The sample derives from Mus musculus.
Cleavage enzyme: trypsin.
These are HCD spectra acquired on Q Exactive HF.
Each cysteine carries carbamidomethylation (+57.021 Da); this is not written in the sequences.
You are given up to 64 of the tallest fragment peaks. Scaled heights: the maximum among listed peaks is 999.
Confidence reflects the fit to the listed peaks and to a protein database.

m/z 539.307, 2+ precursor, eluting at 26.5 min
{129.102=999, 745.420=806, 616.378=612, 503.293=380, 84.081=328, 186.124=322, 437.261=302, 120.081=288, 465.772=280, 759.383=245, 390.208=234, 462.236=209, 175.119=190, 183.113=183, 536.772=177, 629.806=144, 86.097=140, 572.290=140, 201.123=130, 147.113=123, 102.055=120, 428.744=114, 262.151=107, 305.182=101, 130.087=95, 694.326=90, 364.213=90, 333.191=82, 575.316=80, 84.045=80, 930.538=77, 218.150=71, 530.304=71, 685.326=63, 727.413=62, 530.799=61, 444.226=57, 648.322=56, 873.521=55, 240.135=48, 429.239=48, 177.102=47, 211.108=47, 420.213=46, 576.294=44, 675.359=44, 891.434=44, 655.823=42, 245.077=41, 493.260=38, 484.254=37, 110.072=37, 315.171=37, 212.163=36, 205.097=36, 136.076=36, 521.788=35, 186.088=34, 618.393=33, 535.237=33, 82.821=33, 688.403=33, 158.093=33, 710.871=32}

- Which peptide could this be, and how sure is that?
  FGKELIQSR
Probability: 99%
Alternative assignments: none

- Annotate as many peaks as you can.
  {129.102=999 [n/a], 745.420=806 [y6], 616.378=612 [y5], 503.293=380 [y4], 84.081=328 [Imm-K-NH3], 186.124=322 [int. GK], 437.261=302 [y7^2], 120.081=288 [Imm-F], 465.772=280 [y8^2], 759.383=245 [n/a], 390.208=234 [y3], 462.236=209 [b4], 175.119=190 [y1], 183.113=183 [n/a], 536.772=177 [n/a], 629.806=144 [n/a], 86.097=140 [Imm-L/I], 572.290=140 [n/a], 201.123=130 [n/a], 147.113=123 [n/a], 102.055=120 [Imm-E], 428.744=114 [y7-NH3^2], 262.151=107 [y2], 305.182=101 [n/a], 130.087=95 [n/a], 694.326=90 [n/a], 364.213=90 [n/a], 333.191=82 [b3], 575.316=80 [b5], 84.045=80 [Imm-E-H2O], 930.538=77 [y8], 218.150=71 [n/a], 530.304=71 [precursor-H2O^2], 685.326=63 [n/a], 727.413=62 [y6-H2O], 530.799=61 [precursor-NH3^2], 444.226=57 [b4-H2O], 648.322=56 [n/a], 873.521=55 [y7], 240.135=48 [n/a], 429.239=48 [n/a], 177.102=47 [a2], 211.108=47 [n/a], 420.213=46 [n/a], 576.294=44 [n/a], 675.359=44 [n/a], 891.434=44 [n/a], 655.823=42 [n/a], 245.077=41 [n/a], 493.260=38 [n/a], 484.254=37 [n/a], 110.072=37 [n/a], 315.171=37 [n/a], 212.163=36 [n/a], 205.097=36 [b2], 136.076=36 [n/a], 521.788=35 [n/a], 186.088=34 [n/a], 618.393=33 [n/a], 535.237=33 [n/a], 82.821=33 [n/a], 688.403=33 [b6], 158.093=33 [y1-NH3], 710.871=32 [n/a]}